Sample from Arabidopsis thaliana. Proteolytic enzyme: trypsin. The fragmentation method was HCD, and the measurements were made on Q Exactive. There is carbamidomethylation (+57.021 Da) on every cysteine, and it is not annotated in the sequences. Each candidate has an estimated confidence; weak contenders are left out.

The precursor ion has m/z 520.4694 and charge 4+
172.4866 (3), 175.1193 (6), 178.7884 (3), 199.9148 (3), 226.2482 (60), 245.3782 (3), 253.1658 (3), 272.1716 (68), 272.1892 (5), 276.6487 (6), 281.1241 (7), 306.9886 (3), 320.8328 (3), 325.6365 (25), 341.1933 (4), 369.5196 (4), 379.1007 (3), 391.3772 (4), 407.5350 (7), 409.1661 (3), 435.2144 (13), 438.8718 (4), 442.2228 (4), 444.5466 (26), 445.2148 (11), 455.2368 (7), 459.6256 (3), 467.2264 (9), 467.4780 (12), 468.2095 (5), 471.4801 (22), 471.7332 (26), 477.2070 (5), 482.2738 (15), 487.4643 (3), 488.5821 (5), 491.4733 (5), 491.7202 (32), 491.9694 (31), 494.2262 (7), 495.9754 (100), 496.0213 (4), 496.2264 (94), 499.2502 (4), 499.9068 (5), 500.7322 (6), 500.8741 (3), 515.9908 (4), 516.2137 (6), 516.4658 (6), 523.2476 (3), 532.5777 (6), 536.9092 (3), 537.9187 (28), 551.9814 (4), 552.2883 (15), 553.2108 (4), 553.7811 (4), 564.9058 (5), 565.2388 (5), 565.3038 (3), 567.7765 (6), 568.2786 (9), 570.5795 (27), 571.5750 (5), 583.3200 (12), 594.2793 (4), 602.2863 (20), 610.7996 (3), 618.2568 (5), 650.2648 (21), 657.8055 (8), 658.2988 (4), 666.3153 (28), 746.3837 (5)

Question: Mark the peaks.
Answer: y1 +R 175.1193, y2 +P 272.1716, y4 +NS(ph) 553.2108, y5 +P 650.2648, y5++ 325.6365, b4 482.2738, b5 +T 583.3200, b6 +Y 746.3837, b7++ +H 442.2228, b8++ +N 499.2502, b9++ +H 567.7765, b11+++ +S(ph)Q 477.2070, y3-H3PO4 341.1933, y4-H3PO4 455.2368, y5-H3PO4 552.2883, y5-H3PO4++ 276.6487, y10-H3PO4++ 618.2568, b2-NH3 253.1658, b5-H2O 565.3038, b10-H3PO4++ 602.2863, b11-H3PO4++ 666.3153, precursor-H3PO4++++ 495.9754, precursor-NH3++++ 516.2137, PNS(ph) internal 379.1007, precursor-H3PO4++++ 13C 496.2264, precursor-NH3++++ 13C 516.4658, b9++ 13C 568.2786

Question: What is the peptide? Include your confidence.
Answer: IRPDTYHNHS(ph)QPNS(ph)PR (99%)

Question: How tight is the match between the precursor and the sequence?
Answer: The theoretical m/z is 520.4703, which gives an error of -1.7 ppm.

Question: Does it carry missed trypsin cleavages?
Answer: None present.

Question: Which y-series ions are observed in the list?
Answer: y1, y2, y4 and y5.

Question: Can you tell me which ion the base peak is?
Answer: Ion precursor-H3PO4++++ is the peak at m/z 495.9754: the whole peptide after loss of phosphoric acid.